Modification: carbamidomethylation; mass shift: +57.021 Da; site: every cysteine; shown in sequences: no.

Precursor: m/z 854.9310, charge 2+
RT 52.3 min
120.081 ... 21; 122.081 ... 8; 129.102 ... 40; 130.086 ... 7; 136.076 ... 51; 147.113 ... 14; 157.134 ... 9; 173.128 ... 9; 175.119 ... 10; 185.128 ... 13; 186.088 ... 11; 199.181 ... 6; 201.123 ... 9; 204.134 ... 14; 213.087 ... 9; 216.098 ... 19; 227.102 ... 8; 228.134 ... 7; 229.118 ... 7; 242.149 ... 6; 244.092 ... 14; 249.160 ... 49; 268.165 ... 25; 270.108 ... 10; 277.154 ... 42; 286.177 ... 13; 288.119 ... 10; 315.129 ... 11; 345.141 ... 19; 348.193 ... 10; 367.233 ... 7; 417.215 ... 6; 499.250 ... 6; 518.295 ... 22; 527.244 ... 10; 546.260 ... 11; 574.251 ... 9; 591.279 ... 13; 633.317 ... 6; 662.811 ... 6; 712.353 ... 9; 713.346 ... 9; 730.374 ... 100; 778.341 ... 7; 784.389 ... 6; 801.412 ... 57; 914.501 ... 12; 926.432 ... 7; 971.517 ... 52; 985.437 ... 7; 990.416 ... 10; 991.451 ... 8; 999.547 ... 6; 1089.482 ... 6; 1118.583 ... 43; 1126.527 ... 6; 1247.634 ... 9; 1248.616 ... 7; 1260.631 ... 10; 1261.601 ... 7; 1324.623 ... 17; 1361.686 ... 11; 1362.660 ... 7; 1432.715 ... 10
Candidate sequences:
- YLANEFGLAPDSNLGK	0.99
Theoretical neutral mass: 1707.8468 Da | Mass error: +0.4 ppm | Explained intensity: 73% | Cleavages seen: 12 of 15 | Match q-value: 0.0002 | Measured neutral mass: 1707.847 Da
Ions assigned: [(730.374, "y7"), (801.412, "y8"), (971.517, "y10"), (136.076, "immonium Y"), (249.160, "a2"), (1118.583, "y11"), (277.154, "b2"), (129.102, "y1-H2O"), (518.295, "y5"), (120.081, "immonium F"), (216.098, "NE-CO internal"), (147.113, "y1"), (244.092, "NE internal"), (204.134, "y2"), (185.128, "LA internal"), (591.279, "b5"), (914.501, "y9"), (315.129, "ANE internal"), (186.088, "AN internal"), (1361.686, "y13"), (527.244, "PDSNL internal"), (348.193, "b3"), (1432.715, "y14"), (157.134, "LA-CO internal"), (574.251, "b5-NH3"), (1247.634, "y12"), (712.353, "y7-H2O"), (713.346, "y7-NH3"), (213.087, "PD internal"), (778.341, "b7-NH3"), (130.086, "y1-NH3"), (228.134, "NL internal"), (784.389, "y8-NH3"), (633.317, "y6"), (242.149, "GLA internal")]

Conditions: Cleavage enzyme: trypsin. The spectra were recorded with HCD fragmentation.